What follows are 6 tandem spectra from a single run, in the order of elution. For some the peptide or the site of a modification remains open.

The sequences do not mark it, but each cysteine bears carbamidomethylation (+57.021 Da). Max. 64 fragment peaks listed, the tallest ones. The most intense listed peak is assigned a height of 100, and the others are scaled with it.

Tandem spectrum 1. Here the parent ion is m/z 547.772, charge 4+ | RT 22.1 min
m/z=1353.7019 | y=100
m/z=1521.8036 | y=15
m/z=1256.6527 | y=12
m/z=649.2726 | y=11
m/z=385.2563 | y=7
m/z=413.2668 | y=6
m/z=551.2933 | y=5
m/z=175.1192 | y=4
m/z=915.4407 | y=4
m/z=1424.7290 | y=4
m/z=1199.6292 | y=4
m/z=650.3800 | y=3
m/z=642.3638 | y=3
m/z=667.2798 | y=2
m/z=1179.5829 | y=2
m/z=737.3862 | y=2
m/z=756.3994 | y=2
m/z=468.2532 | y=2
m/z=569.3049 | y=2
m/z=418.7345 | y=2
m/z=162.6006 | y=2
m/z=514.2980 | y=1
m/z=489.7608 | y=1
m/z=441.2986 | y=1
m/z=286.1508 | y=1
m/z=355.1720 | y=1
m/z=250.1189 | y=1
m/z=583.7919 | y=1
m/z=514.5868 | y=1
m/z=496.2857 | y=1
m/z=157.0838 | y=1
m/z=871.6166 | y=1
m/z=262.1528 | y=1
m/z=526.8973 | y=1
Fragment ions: 175.1192 = y1 +R, 915.4407 = y8, 1199.6292 = y10 +KR, 1256.6527 = y11 +G, 1353.7019 = y12 +P, 1424.7290 = y13 +A, 1521.8036 = y14 +P, 286.1508 = b2 +RE, 667.2798 = b5 +S(ph)LT, 355.1720 = b3-H3PO4, 468.2532 = b4-H3PO4, 569.3049 = b5-H3PO4, 649.2726 = b5-H2O, 737.3862 = b7-H3PO4
Putative peptide: RES(ph)LTPAPGKRPGPQMTER, probability 95%

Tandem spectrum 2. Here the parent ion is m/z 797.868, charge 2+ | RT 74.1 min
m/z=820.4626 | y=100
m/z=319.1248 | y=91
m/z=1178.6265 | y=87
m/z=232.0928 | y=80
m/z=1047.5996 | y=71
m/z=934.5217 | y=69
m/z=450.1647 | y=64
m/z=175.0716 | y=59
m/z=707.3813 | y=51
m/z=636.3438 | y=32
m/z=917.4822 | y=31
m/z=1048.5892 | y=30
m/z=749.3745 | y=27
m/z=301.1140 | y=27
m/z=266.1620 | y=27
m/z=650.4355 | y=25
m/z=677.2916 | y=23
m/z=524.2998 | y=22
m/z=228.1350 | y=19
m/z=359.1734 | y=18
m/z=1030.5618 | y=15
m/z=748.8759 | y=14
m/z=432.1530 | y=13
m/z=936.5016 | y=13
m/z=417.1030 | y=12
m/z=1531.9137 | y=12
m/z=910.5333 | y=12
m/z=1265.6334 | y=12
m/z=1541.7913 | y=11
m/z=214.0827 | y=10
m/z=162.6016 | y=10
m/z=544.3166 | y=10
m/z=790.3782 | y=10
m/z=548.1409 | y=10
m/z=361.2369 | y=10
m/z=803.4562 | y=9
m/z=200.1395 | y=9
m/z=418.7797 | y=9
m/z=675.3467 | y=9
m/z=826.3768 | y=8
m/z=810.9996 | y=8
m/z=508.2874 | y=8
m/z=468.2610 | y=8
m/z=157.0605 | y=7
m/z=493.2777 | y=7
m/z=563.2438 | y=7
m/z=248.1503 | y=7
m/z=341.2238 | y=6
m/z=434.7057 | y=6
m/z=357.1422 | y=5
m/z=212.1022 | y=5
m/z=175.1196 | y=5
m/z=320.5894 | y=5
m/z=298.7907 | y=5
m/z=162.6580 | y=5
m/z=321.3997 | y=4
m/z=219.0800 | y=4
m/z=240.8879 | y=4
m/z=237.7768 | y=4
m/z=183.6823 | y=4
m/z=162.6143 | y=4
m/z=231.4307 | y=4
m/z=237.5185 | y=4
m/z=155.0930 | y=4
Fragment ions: 417.1030 = y4, 548.1409 = y5 +M, 266.1620 = b2 +HK, 508.2874 = b4 +LE, 636.3438 = b5 +Q, 707.3813 = b6 +A, 820.4626 = b7 +I, 934.5217 = b8 +N, 1047.5996 = b9 +L, 524.2998 = b9++, 1178.6265 = b10 +M, 175.0716 = y2-H3PO4, 232.0928 = y3-H3PO4, 319.1248 = y4-H3PO4, 450.1647 = y5-H3PO4, 563.2438 = y6-H3PO4, 677.2916 = y7-H3PO4, 790.3782 = y8-H3PO4, 248.1503 = b2-H2O, 361.2369 = b3-H2O, 803.4562 = b7-NH3, 917.4822 = b8-NH3, 1030.5618 = b9-NH3, 748.8759 = precursor-H3PO4++, 200.1395 = IN-CO internal, 219.0800 = MS internal, 228.1350 = IN internal, 359.1734 = NLM internal
Putative peptide: HKLEQAINLMSGS(ph)S, probability 70% or HKLEQAINLMSGSS(ph), probability 15% or HKLEQAINLMS(ph)GSS, probability 15%

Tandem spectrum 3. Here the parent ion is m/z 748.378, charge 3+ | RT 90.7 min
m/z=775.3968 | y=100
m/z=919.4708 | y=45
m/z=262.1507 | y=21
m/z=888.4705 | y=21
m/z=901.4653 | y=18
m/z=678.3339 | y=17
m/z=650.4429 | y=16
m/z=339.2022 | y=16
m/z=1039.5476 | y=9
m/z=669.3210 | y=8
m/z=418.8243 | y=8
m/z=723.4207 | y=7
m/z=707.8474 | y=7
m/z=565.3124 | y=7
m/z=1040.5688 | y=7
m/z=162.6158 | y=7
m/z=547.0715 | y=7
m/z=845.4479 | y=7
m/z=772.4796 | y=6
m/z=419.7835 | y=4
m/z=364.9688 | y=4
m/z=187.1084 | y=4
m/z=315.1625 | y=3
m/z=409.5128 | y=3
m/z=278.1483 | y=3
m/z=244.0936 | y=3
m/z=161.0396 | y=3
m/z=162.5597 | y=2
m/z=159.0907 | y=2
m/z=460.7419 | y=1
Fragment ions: 262.1507 = y2 +SR, 678.3339 = y6, 775.3968 = y7 +P, 888.4705 = y8 +L, 565.3124 = y10++ +LQ, 919.4708 = b8-H3PO4, 669.3210 = b11-H2O++, 315.1625 = LSN internal, 339.2022 = PLQ internal
Putative peptide: ELSNRHS(ph)LPLQLPSTLDSR, probability 60% or ELS(ph)NRHSLPLQLPSTLDSR, probability 30%

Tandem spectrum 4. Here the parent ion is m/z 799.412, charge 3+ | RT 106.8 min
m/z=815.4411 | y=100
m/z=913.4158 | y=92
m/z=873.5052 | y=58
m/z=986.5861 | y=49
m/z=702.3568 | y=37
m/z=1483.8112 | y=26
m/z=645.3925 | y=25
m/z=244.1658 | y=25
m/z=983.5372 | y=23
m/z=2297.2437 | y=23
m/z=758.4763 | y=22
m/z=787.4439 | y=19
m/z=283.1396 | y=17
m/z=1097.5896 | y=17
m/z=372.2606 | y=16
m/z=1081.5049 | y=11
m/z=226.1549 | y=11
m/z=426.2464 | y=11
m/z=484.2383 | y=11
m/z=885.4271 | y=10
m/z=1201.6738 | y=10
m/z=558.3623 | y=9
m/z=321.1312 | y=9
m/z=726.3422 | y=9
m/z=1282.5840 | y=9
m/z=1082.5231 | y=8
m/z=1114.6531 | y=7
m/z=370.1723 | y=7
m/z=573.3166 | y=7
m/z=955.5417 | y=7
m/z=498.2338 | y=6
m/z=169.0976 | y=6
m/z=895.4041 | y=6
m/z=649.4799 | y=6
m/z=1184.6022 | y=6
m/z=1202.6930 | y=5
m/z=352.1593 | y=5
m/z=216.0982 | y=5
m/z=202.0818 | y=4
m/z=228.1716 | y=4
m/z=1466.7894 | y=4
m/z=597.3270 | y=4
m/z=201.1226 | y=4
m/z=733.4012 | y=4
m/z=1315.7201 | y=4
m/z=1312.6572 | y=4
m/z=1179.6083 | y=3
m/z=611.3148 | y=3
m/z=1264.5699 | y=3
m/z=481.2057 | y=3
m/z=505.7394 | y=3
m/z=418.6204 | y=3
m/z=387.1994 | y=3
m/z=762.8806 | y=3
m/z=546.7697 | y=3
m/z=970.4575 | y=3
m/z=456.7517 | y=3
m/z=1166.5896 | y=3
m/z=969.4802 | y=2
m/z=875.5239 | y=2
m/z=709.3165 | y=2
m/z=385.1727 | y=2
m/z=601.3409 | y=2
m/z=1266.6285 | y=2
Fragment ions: 244.1658 = y2 +PK, 372.2606 = y3 +K, 558.3623 = y5 +SV, 645.3925 = y6 +S, 758.4763 = y7 +L, 873.5052 = y8 +D, 986.5861 = y9 +L, 1114.6531 = y10 +Q, 1201.6738 = y11 +S, 601.3409 = y11++, 1315.7201 = y12 +N, 1483.8112 = y14 +PA, 913.4158 = b7, 505.7394 = b8++ +P, 1081.5049 = b9 +A, 1282.5840 = b11 +NS, 226.1549 = y2-H2O, 1466.7894 = y14-NH3, 733.4012 = y14-H2O++, 426.2464 = b4-H3PO4, 573.3166 = b5-H3PO4, 702.3568 = b6-H3PO4, 815.4411 = b7-H3PO4, 895.4041 = b7-H2O, 456.7517 = b8-H3PO4++, 983.5372 = b9-H3PO4, 1184.6022 = b11-H3PO4, 1264.5699 = b11-H2O, 1312.6572 = b12-H3PO4, 885.4271 = a7, 169.0976 = PA internal, 201.1226 = LS internal, 202.0818 = NS internal, 216.0982 = SQ internal, 228.1716 = VK internal, 283.1396 = PAN internal, 370.1723 = PANS internal, 498.2338 = PANSQ internal, 611.3148 = PANSQL internal
Putative peptide: SRLS(ph)FELPANSQLDLSSVKPK, probability 65% or S(ph)RLSFELPANSQLDLSSVKPK, probability 30%

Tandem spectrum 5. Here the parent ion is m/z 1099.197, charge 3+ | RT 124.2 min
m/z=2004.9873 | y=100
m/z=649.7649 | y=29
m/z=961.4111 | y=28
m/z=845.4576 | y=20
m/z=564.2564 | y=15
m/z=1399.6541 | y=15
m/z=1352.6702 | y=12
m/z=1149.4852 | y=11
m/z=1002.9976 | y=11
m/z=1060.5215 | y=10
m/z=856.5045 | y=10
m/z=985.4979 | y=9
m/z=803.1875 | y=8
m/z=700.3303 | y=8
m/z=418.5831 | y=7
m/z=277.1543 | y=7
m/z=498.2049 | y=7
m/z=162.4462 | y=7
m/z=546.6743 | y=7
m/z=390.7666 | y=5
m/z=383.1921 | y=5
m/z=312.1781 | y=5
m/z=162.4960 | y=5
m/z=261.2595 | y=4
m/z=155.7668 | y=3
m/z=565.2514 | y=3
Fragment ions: 564.2564 = y4, 961.4111 = y8, 1149.4852 = y10 +ST, 1399.6541 = y12 +HL, 700.3303 = y12++, 2004.9873 = y19, 1002.9976 = y19++, 1352.6702 = y25++, 277.1543 = b2 +IY
Putative peptide: IYAEDPNNNFLPGAGPLLHLSTPQGDQCTR, probability 60% or none of these, probability 40%

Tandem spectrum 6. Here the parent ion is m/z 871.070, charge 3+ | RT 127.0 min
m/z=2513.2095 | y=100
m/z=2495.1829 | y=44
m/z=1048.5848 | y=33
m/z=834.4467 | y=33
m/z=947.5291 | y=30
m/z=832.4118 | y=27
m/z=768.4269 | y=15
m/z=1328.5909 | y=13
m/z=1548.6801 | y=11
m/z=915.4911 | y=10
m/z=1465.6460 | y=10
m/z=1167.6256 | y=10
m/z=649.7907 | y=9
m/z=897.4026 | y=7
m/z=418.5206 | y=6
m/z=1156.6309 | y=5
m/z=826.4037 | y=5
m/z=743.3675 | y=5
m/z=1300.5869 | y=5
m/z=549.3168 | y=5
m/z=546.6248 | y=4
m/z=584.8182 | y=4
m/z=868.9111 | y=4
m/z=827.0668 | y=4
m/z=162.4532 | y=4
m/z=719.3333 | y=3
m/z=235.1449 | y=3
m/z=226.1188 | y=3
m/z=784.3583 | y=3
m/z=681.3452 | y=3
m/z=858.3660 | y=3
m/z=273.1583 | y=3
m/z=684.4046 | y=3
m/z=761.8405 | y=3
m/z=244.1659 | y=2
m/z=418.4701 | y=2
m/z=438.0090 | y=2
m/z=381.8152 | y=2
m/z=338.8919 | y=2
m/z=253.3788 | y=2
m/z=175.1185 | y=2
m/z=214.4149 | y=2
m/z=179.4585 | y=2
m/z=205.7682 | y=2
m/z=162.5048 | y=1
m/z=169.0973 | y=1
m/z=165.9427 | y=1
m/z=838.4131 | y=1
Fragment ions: 175.1185 = y1 +R, 549.3168 = y4 +FLN, 834.4467 = y7 +GVE, 947.5291 = y8 +I, 1048.5848 = y9 +T, 897.4026 = b7, 1167.6256 = y10-H2O, 584.8182 = y10-NH3++, 1328.5909 = b11-H3PO4, 1465.6460 = b12-H3PO4, 868.9111 = b15-H3PO4++, 235.1449 = a2, 838.4131 = precursor-H3PO4+++
Putative peptide: YVTDRFDSQS(ph)FHTIGVEFLNR, probability 50% or YVTDRFDS(ph)QSFHTIGVEFLNR, probability 40%

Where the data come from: Sample source (organism): Carassius carassius. The study asks how protein phosphorylation in the brain and liver of the anoxia-tolerant crucian carp changes during anoxia and reoxygenation. Fish were kept 5 days in normoxia, 5 days in anoxia, or 5 days in anoxia followed by 1 day of reoxygenation, and phosphopeptides were quantified label-free. This deposit holds only brain runs. The sample was digested using trypsin. MS instrument: Q Exactive.